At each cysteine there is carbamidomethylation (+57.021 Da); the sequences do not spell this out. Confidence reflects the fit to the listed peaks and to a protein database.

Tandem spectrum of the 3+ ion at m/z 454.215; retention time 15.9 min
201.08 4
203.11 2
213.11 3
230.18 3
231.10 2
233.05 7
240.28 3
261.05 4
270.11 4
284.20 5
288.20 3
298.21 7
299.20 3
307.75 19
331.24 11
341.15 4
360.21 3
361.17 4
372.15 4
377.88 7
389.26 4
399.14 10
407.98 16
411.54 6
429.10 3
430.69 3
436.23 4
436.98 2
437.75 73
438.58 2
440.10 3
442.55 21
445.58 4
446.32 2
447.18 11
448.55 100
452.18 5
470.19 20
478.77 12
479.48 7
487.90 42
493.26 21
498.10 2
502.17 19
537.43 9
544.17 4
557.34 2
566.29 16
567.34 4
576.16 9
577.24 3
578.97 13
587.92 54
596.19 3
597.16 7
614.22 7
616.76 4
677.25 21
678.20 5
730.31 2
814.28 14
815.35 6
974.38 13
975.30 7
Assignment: SVTVCHTESGQR
Posterior probability: 0.99
PTMs: only the fixed ones
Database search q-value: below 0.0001
Protein: Ferredoxin--NADP reductase 1 (ycgT, O31475)
Location: 225-236
Taxon: Bacillus subtilis
Order not fixed by the main ion series: S1-V2, G10-R12
Explained peaks: [(270.11, "b3-H2O"), (288.20, "b3"), (360.21, "y3"), (399.14, "y7-NH3++ or y7-H2O++"), (407.98, "y7++"), (447.18, "y4"), (478.77, "y8-H2O++"), (487.90, "y8++"), (537.43, "y9++"), (576.16, "y5"), (577.24, "y5 M+1"), (587.92, "y10++"), (677.25, "y6"), (678.20, "y6 M+1"), (814.28, "y7"), (815.35, "y7 M+1"), (974.38, "y8"), (975.30, "y8 M+1")]

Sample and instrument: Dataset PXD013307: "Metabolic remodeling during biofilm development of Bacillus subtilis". Species sampled: Bacillus subtilis subsp. subtilis NCIB 3610 = ATCC 6051 = DSM 10. The sample: strain: NCIB 3610; material: pellicle biofilm cells; time: 32 h. Digest: trypsin. Ion dissociation was performed by HCD. Fragment m/z values are accurate only to about 0.5.